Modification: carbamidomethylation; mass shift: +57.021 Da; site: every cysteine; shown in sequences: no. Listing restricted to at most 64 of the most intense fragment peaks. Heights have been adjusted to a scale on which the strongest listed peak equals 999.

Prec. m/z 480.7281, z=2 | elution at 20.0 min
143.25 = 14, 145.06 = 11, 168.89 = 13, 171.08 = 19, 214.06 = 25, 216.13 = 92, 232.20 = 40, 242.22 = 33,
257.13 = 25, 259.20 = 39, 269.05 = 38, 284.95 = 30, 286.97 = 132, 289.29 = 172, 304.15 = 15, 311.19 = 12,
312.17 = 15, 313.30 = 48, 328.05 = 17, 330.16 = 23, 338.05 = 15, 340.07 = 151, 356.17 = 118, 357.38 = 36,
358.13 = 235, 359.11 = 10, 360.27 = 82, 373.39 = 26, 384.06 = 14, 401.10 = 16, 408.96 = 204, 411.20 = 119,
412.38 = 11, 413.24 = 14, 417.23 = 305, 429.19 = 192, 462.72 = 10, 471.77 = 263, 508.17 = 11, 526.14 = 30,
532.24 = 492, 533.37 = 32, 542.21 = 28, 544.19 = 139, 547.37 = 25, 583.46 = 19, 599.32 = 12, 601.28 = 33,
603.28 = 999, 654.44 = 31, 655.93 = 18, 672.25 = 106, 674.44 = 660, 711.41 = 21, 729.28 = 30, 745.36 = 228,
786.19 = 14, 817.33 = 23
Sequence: SGAAAGAGEGGR
Conf.: low
Runners-up: SGAAGAAGEGGR - very low
Observed mass: 959.442 Da
Fragment assignments (first sequence): 214.06 y2-H2O | 216.13 b3 | 232.20 y2 | 259.20 a4 | 269.05 b4-H2O | 289.29 y3 | 330.16 a5 | 340.07 b5-H2O | 358.13 b5 | 359.11 b5 isotope | 373.39 y9++ | 408.96 y10++ | 471.77 precursor-H2O++ | 603.28 y7 | 672.25 b9 | 674.44 y8 | 711.41 b10-H2O | 729.28 b10 | 745.36 y9

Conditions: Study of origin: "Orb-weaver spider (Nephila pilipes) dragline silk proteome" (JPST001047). The sample analysed here came from Nephila pilipes. Sample conditions: material: dragline silk. Protease for the digest: trypsin. Instrument used: LTQ Orbitrap. Fragments were measured at unit resolution, so match them within 0.5 m/z.